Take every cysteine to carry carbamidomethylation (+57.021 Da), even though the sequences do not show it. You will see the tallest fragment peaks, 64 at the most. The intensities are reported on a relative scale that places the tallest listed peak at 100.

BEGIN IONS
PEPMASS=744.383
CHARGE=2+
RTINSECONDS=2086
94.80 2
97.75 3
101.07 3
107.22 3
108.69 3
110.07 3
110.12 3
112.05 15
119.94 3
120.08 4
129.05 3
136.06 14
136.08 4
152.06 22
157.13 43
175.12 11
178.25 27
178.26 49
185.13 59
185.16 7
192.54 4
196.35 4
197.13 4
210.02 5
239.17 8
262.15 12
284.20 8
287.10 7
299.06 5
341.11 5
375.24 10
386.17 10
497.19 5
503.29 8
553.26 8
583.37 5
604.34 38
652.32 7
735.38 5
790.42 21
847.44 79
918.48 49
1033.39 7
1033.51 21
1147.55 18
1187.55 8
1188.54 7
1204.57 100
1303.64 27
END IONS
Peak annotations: 175.12 is y1 +R, 262.15 is y2 +S, 375.24 is y3 +I, 503.29 is y4 +Q, 604.34 is y5 +T, 790.42 is y6 +W, 847.44 is y7 +G, 918.48 is y8 +A, 1033.51 is y9 +D, 1147.55 is y10 +N, 1204.57 is y11 +G, 1303.64 is y12 +V, 652.32 is y12²⁺, 185.13 is b2 +AL, 284.20 is b3 +V, 1187.55 is y11-NH3, 553.26 is b6-NH3, 157.13 is a2, 735.38 is prec-H2O²⁺, 287.10 is int GND, 386.17 is int VGND, 101.07 is Imm-Q
Proposed peptide: ALVGNDAGWTQISR - near certain
Mods: none | Calculated mass: 1486.7528 Da | Explained intensity: 71% | Cleavages seen: 12 of 13 | Precursor neutral mass: 1486.751 Da | Order not shown by the fragments: A1-L2

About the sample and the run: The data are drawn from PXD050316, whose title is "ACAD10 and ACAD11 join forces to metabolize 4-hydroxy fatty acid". The specimen is from Homo sapiens. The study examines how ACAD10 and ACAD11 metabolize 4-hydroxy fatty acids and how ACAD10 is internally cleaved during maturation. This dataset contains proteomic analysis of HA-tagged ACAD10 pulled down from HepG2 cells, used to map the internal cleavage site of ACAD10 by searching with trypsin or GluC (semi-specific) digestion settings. Sample conditions: material: cell lysate affinity pull-down; extract: anti-HA pull-down. Digestion: trypsin. Spectra from Orbitrap Fusion Lumos, fragmentation method HCD.